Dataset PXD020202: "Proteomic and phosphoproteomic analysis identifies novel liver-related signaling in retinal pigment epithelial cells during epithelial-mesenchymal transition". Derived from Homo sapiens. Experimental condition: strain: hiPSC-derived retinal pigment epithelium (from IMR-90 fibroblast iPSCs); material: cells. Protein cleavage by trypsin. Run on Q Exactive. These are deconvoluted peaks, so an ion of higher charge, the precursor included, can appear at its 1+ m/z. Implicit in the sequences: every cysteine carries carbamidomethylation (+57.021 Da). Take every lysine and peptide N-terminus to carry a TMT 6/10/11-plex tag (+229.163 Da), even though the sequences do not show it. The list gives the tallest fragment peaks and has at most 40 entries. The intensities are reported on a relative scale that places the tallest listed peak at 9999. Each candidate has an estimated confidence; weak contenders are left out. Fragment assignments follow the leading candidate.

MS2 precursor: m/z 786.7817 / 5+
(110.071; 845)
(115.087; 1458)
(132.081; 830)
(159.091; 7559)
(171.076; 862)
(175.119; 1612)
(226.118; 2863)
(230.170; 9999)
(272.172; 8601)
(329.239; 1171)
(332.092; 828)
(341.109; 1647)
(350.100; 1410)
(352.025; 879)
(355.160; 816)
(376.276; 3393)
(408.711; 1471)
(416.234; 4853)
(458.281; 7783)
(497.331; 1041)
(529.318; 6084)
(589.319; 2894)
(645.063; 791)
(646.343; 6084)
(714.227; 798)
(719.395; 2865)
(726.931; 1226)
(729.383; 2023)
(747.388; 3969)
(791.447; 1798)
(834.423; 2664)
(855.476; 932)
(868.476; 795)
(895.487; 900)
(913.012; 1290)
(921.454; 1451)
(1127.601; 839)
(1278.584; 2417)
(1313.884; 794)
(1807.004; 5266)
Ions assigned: 175.119 y1, 272.172 y2, 329.239 b1, 458.281 b2, 589.319 b3, 646.343 b4, 747.388 b5, 834.423 b6, 921.454 b7, 1278.584 b10, 726.931 y11-H3PO4++, 791.447 y12-H3PO4++, 855.476 y13-H3PO4++, 1807.004 y14-H3PO4, 729.383 b5-H2O, 719.395 a5, 226.118 internal-PQ, 332.092 internal-DM[+15.9949]S-H2O, 350.100 internal-DM[+15.9949]S, 355.160 internal-PQE, 159.091 imm W, 230.170 intact tag
Rank 1: VEMGTSSQNDVDM[+15.9949]SWIPQETLNQINKAS[+79.9663]PR, fair, 80%; or VEMGTSSQNDVDM[+15.9949]SWIPQET[+79.9663]LNQINKASPR, speculative, 10%
Neutral mass: 3928.872 Da